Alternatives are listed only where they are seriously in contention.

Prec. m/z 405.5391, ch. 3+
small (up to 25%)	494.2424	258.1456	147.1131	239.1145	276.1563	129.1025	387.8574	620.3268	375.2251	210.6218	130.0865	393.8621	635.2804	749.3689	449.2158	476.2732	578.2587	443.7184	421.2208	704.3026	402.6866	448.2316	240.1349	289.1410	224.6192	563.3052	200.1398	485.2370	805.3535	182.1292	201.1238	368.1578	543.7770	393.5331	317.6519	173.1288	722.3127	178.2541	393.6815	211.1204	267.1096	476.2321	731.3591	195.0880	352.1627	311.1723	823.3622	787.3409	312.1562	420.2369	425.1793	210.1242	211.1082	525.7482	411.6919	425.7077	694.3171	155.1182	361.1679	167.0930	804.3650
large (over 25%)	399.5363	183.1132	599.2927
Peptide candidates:
1. QVTHEGSTVEK (very strong)
Share of listed intensity explained: 75% | Backbone bonds with an ion: 10 of 10 | Cleavage: one end was not made by the enzyme | Order not shown by the fragments: none
Matched peaks: 399.5363 is prec-H2O+++ | 183.1132 is int(VT-H2O) | 494.2424 is y9++ | 258.1456 is y2-H2O | 147.1131 is y1 | 239.1145 is int(TH) | 276.1563 is y2 | 129.1025 is y1-H2O | 620.3268 is y6 | 375.2251 is y3 | 130.0865 is y1-NH3 | 635.2804 is b6-NH3 | 749.3689 is y7 | 449.2158 is b4-NH3 | 476.2732 is y4 | 578.2587 is b5-NH3 | 443.7184 is y8++ | 448.2316 is b4-H2O | 289.1410 is b5-H2O++ | 224.6192 is b4-H2O++ | 563.3052 is y5 | 200.1398 is a2 | 485.2370 is y9-H2O++ | 201.1238 is int(VT) | 368.1578 is int(THE) | 543.7770 is y10++ | 317.6519 is b6-H2O++ | 173.1288 is int(VT-CO) | 722.3127 is b7-NH3 | 211.1204 is int(TH-CO) | 267.1096 is int(HE) | 731.3591 is y7-H2O | 311.1723 is b3-H2O | 823.3622 is b8-NH3 | 312.1562 is b3-NH3 | 425.1793 is int(THEG) | 210.1242 is b2-H2O | 211.1082 is b2-NH3 | 525.7482 is b10-H2O++ | 411.6919 is b8-H2O++ | 361.1679 is b7-H2O++

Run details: Sample from Homo sapiens. The proteins had been digested by trypsin. Run on Orbitrap Fusion Lumos, fragmented with HCD.